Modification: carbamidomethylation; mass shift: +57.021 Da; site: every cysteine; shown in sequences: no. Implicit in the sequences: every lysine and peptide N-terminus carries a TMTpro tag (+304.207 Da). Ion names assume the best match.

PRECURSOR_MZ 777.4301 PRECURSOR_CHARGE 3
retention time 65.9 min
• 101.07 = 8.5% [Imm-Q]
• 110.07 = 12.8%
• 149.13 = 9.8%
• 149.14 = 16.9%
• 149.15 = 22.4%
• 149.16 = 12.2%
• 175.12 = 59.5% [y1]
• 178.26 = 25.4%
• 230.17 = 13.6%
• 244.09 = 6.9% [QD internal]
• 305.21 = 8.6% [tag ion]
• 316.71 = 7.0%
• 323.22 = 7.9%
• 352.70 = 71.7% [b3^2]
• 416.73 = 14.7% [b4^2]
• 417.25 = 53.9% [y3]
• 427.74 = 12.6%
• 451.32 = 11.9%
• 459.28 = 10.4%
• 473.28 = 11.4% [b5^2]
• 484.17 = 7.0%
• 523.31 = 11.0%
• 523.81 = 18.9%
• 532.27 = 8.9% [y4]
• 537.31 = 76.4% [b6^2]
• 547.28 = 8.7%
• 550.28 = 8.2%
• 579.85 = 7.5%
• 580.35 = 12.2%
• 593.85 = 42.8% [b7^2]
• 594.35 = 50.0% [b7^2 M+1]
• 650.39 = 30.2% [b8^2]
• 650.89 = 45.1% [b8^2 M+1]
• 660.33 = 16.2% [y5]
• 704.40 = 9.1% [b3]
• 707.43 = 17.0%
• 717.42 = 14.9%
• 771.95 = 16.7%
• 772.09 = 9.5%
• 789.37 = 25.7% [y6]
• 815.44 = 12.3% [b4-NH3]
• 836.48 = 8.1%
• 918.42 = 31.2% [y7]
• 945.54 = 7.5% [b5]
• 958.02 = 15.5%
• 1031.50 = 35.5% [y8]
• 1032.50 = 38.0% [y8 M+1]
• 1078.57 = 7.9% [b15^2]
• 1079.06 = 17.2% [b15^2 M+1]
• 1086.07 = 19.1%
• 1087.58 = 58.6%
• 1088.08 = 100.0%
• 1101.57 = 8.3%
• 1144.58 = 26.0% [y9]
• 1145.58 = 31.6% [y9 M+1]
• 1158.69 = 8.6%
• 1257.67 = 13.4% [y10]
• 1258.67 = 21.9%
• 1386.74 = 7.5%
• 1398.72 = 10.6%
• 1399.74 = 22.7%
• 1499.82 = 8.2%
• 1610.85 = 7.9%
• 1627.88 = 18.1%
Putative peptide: RQDQLQLLIEEQDLER
Confidence: 99%
Competing matches: none
Modified residues: only the fixed ones
Precursor error: +5.2 ppm
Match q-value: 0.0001
Measured neutral mass: 2329.268 Da

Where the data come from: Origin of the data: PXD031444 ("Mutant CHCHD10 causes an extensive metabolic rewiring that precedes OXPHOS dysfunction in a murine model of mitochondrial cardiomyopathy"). Taxon: Mus musculus. Heart tissue was minced, homogenized and lysed in 9 M urea, 50 mM Tris pH 8 with phosphatase and protease inhibitors. LC-MS/MS was run on an Orbitrap Fusion Lumos. Sample details: material: heart. The proteins had been digested by trypsin. Spectra were recorded on Orbitrap Fusion Lumos using HCD fragmentation.